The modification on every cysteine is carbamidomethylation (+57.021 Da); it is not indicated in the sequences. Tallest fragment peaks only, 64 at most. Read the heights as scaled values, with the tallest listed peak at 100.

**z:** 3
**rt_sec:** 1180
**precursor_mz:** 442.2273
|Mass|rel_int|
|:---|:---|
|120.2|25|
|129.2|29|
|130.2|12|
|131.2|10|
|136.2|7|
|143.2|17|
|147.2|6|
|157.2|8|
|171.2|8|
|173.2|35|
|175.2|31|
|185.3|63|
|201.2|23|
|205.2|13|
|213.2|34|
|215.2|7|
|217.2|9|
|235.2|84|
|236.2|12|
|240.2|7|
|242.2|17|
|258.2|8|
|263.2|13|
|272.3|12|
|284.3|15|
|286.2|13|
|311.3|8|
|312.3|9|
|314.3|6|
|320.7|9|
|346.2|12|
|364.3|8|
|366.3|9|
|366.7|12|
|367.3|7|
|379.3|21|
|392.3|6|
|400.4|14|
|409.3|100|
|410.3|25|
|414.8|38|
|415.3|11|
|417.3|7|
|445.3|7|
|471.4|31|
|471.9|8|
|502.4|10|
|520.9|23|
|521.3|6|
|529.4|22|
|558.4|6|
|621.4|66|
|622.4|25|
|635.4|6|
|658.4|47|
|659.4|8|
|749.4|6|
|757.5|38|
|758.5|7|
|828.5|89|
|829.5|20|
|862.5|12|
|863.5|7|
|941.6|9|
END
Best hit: DFTVLQPDPHR
Confidence: 0.99
Modified residues: none | Molecular formula: C59H89N17O18 | Calculated monoisotopic mass: 1323.6571 Da | Protein's organism: Nitrosopumilus maritimus | Observed mass: 1323.660 Da | Residues the ladder does not order: D1-F2, P7-D8
Peaks accounted for: y3 = 409.3 | a2 = 235.2 | y5 = 621.4 | y1 = 175.2 | immonium F = 120.2 | y3 isotope = 410.3 | y5 isotope = 622.4 | y3++ = 205.2 | b2 = 263.2 | y7 = 862.5 | b3-H2O = 346.2 | y2 = 312.3 | b3 = 364.3 | y5++ = 311.3 | b4-H2O = 445.3 | y7 isotope = 863.5 | y6 = 749.4 | b5-H2O = 558.4

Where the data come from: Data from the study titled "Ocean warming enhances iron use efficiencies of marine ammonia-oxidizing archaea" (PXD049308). The origin of the sample is Nitrosopumilus maritimus SCM1. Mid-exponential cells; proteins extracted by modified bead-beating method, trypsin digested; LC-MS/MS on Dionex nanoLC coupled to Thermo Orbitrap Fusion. Sample conditions: strain: SCM1; material: whole cells; medium: trace metal clean medium with 1 mM ammonia. Digestion was done with trypsin. The data come from Orbitrap Fusion. Low-resolution MS/MS; allow 0.5 m/z on fragment masses.